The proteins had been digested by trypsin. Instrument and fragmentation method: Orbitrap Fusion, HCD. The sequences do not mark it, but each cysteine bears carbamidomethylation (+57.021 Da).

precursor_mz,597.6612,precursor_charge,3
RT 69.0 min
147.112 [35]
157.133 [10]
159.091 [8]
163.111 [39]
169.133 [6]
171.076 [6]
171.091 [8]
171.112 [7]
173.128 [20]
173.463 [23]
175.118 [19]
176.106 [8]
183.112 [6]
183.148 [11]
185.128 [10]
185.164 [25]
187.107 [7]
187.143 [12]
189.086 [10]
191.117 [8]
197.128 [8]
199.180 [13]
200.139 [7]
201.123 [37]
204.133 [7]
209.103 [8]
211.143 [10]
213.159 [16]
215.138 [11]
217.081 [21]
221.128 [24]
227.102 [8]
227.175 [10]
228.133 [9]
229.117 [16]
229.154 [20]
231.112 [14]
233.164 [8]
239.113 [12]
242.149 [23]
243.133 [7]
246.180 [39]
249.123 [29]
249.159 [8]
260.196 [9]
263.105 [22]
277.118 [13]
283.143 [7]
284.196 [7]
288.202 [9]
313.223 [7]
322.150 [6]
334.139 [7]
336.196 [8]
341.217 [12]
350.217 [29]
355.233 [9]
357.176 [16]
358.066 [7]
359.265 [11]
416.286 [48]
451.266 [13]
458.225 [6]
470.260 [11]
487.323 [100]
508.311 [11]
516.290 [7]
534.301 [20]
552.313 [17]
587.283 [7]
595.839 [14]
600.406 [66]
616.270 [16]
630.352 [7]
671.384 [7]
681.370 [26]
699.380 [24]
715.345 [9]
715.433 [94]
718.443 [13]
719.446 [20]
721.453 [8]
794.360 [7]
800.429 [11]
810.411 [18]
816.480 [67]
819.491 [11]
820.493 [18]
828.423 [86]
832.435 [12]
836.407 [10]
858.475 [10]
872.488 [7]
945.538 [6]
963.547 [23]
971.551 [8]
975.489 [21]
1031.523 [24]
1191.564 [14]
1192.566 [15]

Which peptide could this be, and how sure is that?
IVHTTFEFTDIAGLVK
Chance of being right: 0.99
Close rivals: none

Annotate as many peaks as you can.
- 147.112: y1
- 157.133: int IA-CO
- 171.112: int GL
- 185.128: int IA
- 185.164: a2
- 189.086: int TD-CO
- 201.123: int DI-CO
- 213.159: b2
- 217.081: int TD
- 221.128: int TF-CO
- 229.117: int DI
- 229.154: y2-NH3
- 231.112: int TF-H2O
- 239.113: int HT
- 242.149: int IAG
- 246.180: y2
- 249.123: int TF
- 277.118: int FE
- 341.217: int AGLV
- 350.217: b3
- 355.233: int IAGL
- 357.176: int DIAG
- 359.265: y3
- 416.286: y4
- 451.266: b4
- 487.323: y5
- 534.301: b5-H2O
- 552.313: b5
- 587.283: b10-H2O²⁺
- 600.406: y6
- 671.384: a6
- 681.370: b6-H2O
- 699.380: b6
- 715.433: y7
- 800.429: a7
- 810.411: b7-H2O
- 816.480: y8
- 828.423: b7
- 945.538: y9-H2O
- 963.547: y9
- 975.489: b8
- 1191.564: b10
- 1192.566: b10 13C

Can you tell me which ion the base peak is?
What appears at m/z 487.323 is y5, namely the last 5 residues (AGLVK), charge 1+.

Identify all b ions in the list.
b2, b3, b4, b5, b6, b7, b8 and b10.

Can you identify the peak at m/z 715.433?
At m/z 715.433: y7, corresponding to the last 7 residues (DIAGLVK), charge 1+.